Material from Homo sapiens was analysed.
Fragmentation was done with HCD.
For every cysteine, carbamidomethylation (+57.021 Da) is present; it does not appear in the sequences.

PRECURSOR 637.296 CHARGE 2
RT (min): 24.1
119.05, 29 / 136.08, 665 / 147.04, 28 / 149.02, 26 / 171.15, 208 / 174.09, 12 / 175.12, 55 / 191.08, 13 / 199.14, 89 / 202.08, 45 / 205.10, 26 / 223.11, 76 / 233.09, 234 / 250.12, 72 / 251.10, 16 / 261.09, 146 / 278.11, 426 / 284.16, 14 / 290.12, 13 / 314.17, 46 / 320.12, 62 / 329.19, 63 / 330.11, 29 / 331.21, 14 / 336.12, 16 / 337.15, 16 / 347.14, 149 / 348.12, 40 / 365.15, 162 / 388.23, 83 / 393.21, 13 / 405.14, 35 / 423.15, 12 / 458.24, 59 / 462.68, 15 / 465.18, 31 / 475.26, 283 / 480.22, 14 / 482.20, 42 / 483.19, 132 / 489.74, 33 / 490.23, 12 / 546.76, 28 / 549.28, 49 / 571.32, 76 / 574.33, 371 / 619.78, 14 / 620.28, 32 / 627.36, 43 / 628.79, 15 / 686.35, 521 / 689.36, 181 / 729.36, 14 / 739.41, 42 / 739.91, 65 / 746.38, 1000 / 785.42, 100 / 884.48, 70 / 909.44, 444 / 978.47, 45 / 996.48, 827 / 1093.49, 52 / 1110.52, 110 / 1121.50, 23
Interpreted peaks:
  136.08 immonium Y
  174.09 internal-NS-CO
  175.12 y1
  202.08 internal-NS
  223.11 internal-SY-CO
  233.09 internal-SY-H2O
  250.12 a2
  251.10 internal-SY
  261.09 b2-NH3
  278.11 b2
  331.21 y3
  336.12 internal-YGD
  337.15 a3
  347.14 b3-H2O
  348.12 b3-NH3
  365.15 b3
  388.23 y4
  423.15 internal-SYGD
  475.26 y5
  489.74 y10-H2O^2
  490.23 y10-NH3^2
  546.76 y11-H2O^2
  574.33 y6
  689.36 y7
  729.36 y8-NH3
  746.38 y8
  909.44 y9
  978.47 y10-H2O
  996.48 y10
  1093.49 y11-NH3
  1110.52 y11
Candidate: YNSYGDVSGGVR, probability 0.99
Molecular formula: C54H80N16O20; Calculated monoisotopic mass: 1272.5735 Da; Protein: Actin-binding LIM protein 1 (ABLIM1, O14639); Protein's organism: Homo sapiens; Observed mass: 1272.577 Da; Stretches of unproven order: G10-V11